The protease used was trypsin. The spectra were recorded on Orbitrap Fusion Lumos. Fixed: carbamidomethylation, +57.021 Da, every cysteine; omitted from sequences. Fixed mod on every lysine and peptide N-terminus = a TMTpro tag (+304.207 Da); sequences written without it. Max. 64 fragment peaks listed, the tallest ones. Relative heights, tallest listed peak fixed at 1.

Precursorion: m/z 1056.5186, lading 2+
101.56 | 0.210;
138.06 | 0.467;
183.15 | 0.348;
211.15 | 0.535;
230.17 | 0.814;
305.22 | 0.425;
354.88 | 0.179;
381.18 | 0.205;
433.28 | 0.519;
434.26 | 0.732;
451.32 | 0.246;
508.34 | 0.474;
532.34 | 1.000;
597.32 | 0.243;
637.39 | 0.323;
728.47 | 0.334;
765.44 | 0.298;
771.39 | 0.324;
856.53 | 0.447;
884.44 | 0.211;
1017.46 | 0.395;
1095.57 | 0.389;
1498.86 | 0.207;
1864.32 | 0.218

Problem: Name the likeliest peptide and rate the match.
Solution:
1) EYSSMDGSWQEGK | 99%

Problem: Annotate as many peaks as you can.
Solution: 451.32 = y1, 508.34 = y2, 637.39 = y3, 765.44 = y4, 1095.57 = y7, 434.26 = b1, 597.32 = b2, 771.39 = b4, 1017.46 = b6, 305.22 = tag ion

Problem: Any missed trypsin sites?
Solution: No missed sites.